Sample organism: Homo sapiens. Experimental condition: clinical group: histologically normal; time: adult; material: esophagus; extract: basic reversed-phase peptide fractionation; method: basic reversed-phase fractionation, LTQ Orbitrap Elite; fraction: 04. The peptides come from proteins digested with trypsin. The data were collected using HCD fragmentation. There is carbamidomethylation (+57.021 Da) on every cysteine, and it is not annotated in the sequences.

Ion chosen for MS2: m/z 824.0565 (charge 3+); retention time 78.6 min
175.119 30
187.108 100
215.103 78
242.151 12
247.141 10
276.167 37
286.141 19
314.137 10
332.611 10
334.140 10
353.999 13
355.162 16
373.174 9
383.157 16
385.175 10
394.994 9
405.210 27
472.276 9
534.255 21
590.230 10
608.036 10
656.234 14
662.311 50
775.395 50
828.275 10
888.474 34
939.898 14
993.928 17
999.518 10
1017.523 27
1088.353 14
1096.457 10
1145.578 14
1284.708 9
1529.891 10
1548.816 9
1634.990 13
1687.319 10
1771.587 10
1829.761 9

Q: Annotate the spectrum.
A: y(1) (175.119); y(2) (276.167); y(3) (405.210); y(4) (534.255); y(5) (662.311); y(6) (775.395); y(7) (888.474); y(8) (1017.523); y(9) (1145.578); b(2) (286.141); b(3) (373.174); y(8)-H2O (999.518); b(3)-H2O (355.162); internal-QL (242.151)

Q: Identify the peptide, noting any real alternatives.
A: (+43.01)-ELSSTEAQLHDAQELLQEETR
Probability correct: 0.90

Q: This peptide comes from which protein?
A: Myosin-14 (MYH14, Q7Z406), residues 1326 to 1346.

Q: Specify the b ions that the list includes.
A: b2 and b3.